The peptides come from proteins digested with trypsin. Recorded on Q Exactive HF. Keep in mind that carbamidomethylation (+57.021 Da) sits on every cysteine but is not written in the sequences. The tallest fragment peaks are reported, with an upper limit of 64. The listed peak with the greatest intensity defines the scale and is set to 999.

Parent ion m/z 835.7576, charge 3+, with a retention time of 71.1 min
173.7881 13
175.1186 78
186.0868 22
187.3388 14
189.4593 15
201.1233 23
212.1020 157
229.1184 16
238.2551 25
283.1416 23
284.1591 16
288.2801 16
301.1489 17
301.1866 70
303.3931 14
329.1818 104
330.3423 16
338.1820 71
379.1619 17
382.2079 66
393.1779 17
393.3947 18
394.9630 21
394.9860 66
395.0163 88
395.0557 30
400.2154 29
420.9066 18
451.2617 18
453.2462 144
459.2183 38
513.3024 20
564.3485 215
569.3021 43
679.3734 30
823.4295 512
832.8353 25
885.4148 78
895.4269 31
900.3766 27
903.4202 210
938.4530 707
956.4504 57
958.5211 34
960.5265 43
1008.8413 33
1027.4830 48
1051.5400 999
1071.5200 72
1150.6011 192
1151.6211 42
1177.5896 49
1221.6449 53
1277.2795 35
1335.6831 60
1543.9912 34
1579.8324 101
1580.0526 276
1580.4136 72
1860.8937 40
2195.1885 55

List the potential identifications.
1. ASAVALM[Oxidation]DQPAVNAVIDGSDIIYR (confidence 99%)

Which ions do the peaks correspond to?
175.1186  y1
338.1820  y2
451.2617  y3
564.3485  y4
679.3734  y5
823.4295  y7
938.4530  y8
1051.5400  y9
1150.6011  y10
1221.6449  y11
1335.6831  y12
329.1818  b4
400.2154  b5
513.3024  b6
903.4202  b9
1071.5200  b11
212.1020  b3-H2O
382.2079  b5-H2O
885.4148  b9-H2O
301.1866  a4
186.0868  internal NA
201.1233  internal ID-CO
229.1184  internal ID
453.2462  internal PAVNA

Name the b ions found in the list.
b4, b5, b6, b9 and b11.